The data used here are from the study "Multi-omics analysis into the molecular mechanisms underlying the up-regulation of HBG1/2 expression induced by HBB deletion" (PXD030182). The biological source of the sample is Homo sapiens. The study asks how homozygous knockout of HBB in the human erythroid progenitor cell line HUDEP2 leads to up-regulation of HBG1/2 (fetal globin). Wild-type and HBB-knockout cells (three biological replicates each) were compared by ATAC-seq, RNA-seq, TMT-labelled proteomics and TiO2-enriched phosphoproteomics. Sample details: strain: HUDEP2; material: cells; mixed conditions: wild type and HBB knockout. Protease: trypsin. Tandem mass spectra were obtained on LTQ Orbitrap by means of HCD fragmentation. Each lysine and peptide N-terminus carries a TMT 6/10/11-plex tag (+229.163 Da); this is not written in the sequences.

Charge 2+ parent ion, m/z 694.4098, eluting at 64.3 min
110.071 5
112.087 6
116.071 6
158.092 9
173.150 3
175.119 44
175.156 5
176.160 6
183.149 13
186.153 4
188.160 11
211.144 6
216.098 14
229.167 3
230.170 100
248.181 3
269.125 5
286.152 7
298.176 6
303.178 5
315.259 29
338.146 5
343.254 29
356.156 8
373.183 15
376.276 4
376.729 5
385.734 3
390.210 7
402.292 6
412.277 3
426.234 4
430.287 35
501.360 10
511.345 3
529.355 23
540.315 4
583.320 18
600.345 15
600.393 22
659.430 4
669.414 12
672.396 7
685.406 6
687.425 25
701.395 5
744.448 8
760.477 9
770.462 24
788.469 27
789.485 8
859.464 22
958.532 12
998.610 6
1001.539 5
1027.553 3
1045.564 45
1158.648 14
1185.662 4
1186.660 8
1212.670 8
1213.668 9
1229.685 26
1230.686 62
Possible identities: {"LSVASTPISQR": "99%"}
PTMs: only the fixed ones
Share of listed intensity explained: 72%
Bonds covered: 9 of 10
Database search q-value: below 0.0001
Source protein: Nucleolar and spindle-associated protein 1 (NUSAP1, Q9BXS6)
Residues: 239-249
Taxon: Homo sapiens
Neutral mass: 1386.805 Da
Order not shown by the fragments: P7-I8
Peak labels:
tag ion	230.170
y10	1045.564
y1	175.119
b2	430.287
b1	343.254
a1	315.259
b6	788.469
b5	687.425
b6-18	770.462
b3	529.355
b4	600.393
y8	859.464
y5-17	583.320
y5	600.345
y3-17	373.183
internal-SQ	216.098
internal-PI-28	183.149
y9	958.532
b5-18	669.414
a3	501.360
a6	760.477
y1-17	158.092
y3	390.210
y2-17	286.152
immonium R-17	112.087
internal-PI	211.144
internal-PIS	298.176
p-18(2+)	685.406
a2	402.292
b8	998.610
y6	701.395
y2	303.178
internal-PISQ	426.234
a5	659.430
b2-18	412.277
b3-18	511.345
y10-18	1027.553